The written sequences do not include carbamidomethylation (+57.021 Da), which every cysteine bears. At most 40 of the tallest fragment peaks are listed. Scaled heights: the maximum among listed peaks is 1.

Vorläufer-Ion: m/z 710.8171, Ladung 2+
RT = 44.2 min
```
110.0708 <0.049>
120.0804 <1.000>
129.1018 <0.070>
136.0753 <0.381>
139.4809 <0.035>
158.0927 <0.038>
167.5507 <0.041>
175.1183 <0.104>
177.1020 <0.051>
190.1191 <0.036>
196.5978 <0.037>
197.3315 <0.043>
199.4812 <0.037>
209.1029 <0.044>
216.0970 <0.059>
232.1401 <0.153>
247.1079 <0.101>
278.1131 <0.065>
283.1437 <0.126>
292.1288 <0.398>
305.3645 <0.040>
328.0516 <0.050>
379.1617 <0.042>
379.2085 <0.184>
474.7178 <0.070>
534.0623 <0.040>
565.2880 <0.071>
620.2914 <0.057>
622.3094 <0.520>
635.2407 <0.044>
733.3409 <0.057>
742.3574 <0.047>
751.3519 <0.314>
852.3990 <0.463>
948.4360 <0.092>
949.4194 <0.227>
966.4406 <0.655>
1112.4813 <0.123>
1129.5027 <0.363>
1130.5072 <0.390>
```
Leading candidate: SGFYNTEGWFGR
Reliability: confident
Could also be: nothing close
Modifications: none
Monoisotopic mass: 1419.6208 Da
Share of listed intensity explained: 86%
Residues the ladder does not order: S1-F3
Fragment ions: y1 +R = 175.12 | y2 +G = 232.14 | y3 +F = 379.21 | y4 +W = 565.29 | y5 +G = 622.31 | y6 +E = 751.35 | y7 +T = 852.40 | y8 +N = 966.44 | y9 +Y = 1129.50 | b3 +SGF = 292.13 | y1-NH3 = 158.09 | y6-H2O = 733.34 | y8-H2O = 948.44 | y8-NH3 = 949.42 | y8-H2O(2+) = 474.72 | y9-NH3 = 1112.48 | internal-NT = 216.10 | internal-YN = 278.11 | internal-YNT = 379.16 | immonium F = 120.08 | immonium Y = 136.08 | y9 isotope = 1130.51

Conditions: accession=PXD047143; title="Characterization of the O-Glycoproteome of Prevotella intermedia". Sample species: Prevotella intermedia ATCC 25611 = DSM 20706. The sample: strain: ATCC 25611. Digestion: trypsin. The spectra were recorded on Orbitrap Fusion Lumos.